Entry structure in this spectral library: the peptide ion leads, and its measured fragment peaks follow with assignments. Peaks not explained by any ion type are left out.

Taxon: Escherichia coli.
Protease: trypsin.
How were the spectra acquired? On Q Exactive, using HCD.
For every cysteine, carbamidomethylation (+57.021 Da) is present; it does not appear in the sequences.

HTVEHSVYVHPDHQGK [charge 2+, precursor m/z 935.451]
221.105 122 b2-H2O
225.097 85 int HS
239.114 834 b2
266.124 224 int HQ
314.181 214 y3-H2O
315.165 172 y3-NH3
332.194 168 y3
338.182 155 b3
350.146 226 int HPD
439.229 80 a4
449.216 173 b4-H2O
467.225 279 b4
469.250 626 y4
478.204 230 int PDHQ
584.279 115 y5
586.279 152 b5-H2O
604.288 131 b5
663.322 270 y6-H2O
673.312 125 b6-H2O
681.329 999 y6
691.312 185 b6
701.327 102 b12++
762.388 102 a7
772.366 194 b7-H2O
790.373 107 b7
800.379 179 y7-H2O
818.394 183 y7
917.455 227 y8
925.453 113 a8
926.445 432 prec-H2O++
953.444 176 b8
1034.515 106 b9-H2O
1052.518 410 b9
1080.515 229 y9
1161.579 145 y10-H2O
1171.557 151 b10-H2O
1179.587 141 y10
1189.574 274 b10
1266.616 373 y11
1401.663 148 b12
1403.669 163 y12
1532.707 136 y13
1631.801 178 y14
Estimated confidence: almost certain, 99%

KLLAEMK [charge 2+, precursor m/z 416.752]
84.045 37 E-H2O immonium
84.081 999 K-NH3 immonium
86.097 240 L/I immonium
101.107 47 a1
102.055 22 E immonium
104.053 78 M immonium
129.102 576 y1-H2O
130.086 125 y1-NH3
147.113 182 y1
224.175 20 b2-H2O
225.159 29 b2-NH3
242.186 13 b2
260.142 22 y2-H2O
278.153 150 y2
298.212 20 int LLA
314.171 71 int LAE
389.185 41 y3-H2O
407.194 20 y3
408.240 22 prec-NH3++
427.254 15 int LLAE
445.212 10 int LAEM
478.234 46 y4
591.317 66 y5
704.400 42 y6
Estimated confidence: almost certain, 99%

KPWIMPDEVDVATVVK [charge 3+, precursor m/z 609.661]
129.102 614 y1-H2O
130.086 350 y1-NH3
147.113 563 y1
159.092 999 W immonium
173.128 233 y3++
215.137 214 y4-NH3++
226.154 252 b2
246.181 461 y2
345.249 153 y3
412.235 175 b3
446.297 202 y4
525.319 371 b4
616.401 326 y6
656.359 667 b5
731.430 804 y7
830.505 133 y8
868.436 296 b7
997.480 499 b8
Estimated confidence: almost certain, 99%

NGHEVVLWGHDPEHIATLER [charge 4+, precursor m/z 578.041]
159.092 446 W immonium
167.093 122 int GH-CO
175.119 372 y1
195.087 232 int GH
215.138 69 int TL
223.155 438 int HI-CO
249.098 78 int HE-H2O
251.150 165 int HI
253.093 223 int HD
267.108 127 int HE
269.124 57 b5++
287.134 88 y2-NH3
291.120 79 b3-H2O
292.103 98 b3-NH3
309.129 163 b3
310.113 227 int GHD
364.161 95 int PEH
381.168 52 int WGH
417.244 72 y3
420.240 100 y7++
421.147 83 b4-NH3
438.173 242 b4
496.190 115 int WGHD
518.293 334 y4
520.215 60 b5-NH3
533.287 152 y9++
537.241 318 b5
589.330 999 y5
619.279 57 b6-NH3
636.308 274 b6
650.321 70 y11-H2O++
687.840 94 y12++
688.346 94 y12++ 13C
735.843 79 b13++
736.347 92 b13++ 13C
749.397 143 b7
780.882 67 y13++
781.387 84 y13++ 13C
837.427 54 y14++
839.472 114 y7
1065.568 408 y9
1180.590 90 y10
Estimated confidence: almost certain, 99%